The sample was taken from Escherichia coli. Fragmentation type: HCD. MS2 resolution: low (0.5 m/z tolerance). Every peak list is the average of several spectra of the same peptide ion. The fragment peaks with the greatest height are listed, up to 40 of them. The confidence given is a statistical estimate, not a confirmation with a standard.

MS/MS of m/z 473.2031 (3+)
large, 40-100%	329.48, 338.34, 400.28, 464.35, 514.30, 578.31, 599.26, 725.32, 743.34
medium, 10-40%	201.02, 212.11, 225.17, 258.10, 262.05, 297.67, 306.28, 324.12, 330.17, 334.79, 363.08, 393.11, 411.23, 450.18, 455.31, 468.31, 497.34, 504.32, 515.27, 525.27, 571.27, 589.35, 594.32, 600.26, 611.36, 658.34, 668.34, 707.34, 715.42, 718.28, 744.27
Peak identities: y3 +AM[Oxidation]R (393.11), y4 +A (464.35), y5 +N (578.31), y6^2 +P (338.34), b3 +DAH (324.12), b4 +S (411.23), b5 +G (468.31), b6 +M (599.26), b8 +SG (743.34), y6-NH3 (658.34), b5-H2O (450.18), b7-H2O^2 (334.79), a6 (571.27), y10^2 or b11-H2O^2 (504.32), b6 M+1 (600.26), b8 M+1 (744.27)
Peptide call: DAHSGMSGPNAAM[Oxidation]R
Confidence: 99%
Elemental formula: C54H88N20O21S2; Monoisotopic mass: 1416.5874 Da; Backbone bonds with an ion: 8 of 13; Source protein: L-lactate dehydrogenase (lldD, P33232); Position in protein: 167-180; Residues whose order the peaks leave open: D1-H3, S7-G8, A12-R14